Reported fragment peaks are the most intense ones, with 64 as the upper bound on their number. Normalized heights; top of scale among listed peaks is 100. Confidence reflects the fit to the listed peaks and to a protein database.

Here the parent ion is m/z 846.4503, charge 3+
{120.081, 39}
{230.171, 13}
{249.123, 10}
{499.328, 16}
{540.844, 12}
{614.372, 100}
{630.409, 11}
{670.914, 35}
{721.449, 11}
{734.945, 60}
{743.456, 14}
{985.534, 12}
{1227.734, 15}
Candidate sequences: {"[+229.1629]-DVK[+229.1629]PVTEIQQNGSDFTITS": "strong"}
Modifications: a TMT 6/10/11-plex tag on the N-terminus and a TMT 6/10/11-plex tag on K3 | Theoretical neutral mass: 2536.3426 Da | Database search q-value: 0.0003 | Source protein: Fatty acid-binding protein 10-A, liver basic (fabp10a, Q9I8L5) | Protein positions: 34-52 | Protein's organism: Danio rerio | Precursor neutral mass: 2536.329 Da | Termini: one end was not made by the enzyme | Order not fixed by the main ion series: D1-V5, T6-E7, Q10-D14, F15-S19
Fragment annotation:
ion	m/z
imm F	120.081
whole tag	230.171
internal-FT	249.123
b5^2	499.328
b6-18^2	540.844
b7^2	614.372
b8^2	670.914
b9^2	734.945
b14^2	985.534
b7	1227.734

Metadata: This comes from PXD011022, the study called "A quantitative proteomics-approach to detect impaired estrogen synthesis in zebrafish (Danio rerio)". Origin (species): Danio rerio. Conditions of this sample: material: liver; time: 21 days exposure. The proteins had been digested by trypsin. Spectrometer: Q Exactive.